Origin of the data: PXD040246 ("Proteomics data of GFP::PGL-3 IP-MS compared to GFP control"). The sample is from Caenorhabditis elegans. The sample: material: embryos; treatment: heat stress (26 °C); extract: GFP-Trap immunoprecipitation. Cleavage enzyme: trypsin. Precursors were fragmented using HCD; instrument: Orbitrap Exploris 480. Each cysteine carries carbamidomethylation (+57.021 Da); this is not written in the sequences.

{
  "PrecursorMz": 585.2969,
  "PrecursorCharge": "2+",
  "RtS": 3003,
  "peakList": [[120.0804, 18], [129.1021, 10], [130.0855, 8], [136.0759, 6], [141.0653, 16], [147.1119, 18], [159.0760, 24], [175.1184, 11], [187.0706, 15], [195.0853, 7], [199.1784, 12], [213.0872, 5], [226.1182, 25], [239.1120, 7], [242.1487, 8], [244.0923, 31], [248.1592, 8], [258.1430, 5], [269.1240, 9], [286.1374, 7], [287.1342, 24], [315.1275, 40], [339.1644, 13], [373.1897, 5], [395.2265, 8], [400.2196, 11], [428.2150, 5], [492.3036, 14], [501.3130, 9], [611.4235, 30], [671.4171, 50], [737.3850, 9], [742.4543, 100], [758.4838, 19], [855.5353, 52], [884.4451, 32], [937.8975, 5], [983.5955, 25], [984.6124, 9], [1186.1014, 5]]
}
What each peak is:
| m/z | ion |
|---|---|
| 147.11 | y1 |
| 248.16 | y2 |
| 395.23 | y3 |
| 737.39 | y6 |
| 884.45 | y7 |
| 286.14 | b3 |
| 129.10 | y1-H2O |
| 130.09 | y1-NH3 |
| 258.14 | a3 |
| 120.08 | F immonium |
Proposed peptide: DGIFNEVFTK, very strong, 99%
PTMs: none
Chemical formula: C54H80N12O17
Bond coverage: 5 of 9
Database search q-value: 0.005
Protein match: Serine/threonine-protein phosphatase 2A regulatory subunit rsa-1 (rsa-1, O02217)